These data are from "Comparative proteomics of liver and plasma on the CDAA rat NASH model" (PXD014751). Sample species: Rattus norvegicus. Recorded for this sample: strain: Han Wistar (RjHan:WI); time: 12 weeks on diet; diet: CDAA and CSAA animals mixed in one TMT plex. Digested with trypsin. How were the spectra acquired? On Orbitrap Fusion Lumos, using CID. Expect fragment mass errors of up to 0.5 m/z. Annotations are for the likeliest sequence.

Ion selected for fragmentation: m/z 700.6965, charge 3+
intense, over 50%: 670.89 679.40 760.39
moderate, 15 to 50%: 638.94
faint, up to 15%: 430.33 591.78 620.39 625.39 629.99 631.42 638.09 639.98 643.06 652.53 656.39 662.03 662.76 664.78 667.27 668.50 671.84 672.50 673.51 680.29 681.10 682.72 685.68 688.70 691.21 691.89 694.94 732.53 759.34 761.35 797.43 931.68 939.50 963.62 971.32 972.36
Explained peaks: 670.89 = y9++; 760.39 = b5; 662.03 = y9-H2O++; 761.35 = b5 isotope; 797.43 = b10++; 963.62 = b13++
What it could be:
1. [TMT6plex]-TVTNDPSYK[TMT6plex]ENAM[Oxidation]R, 90%
Bond coverage: 3 of 13
Protein's organism: Rattus norvegicus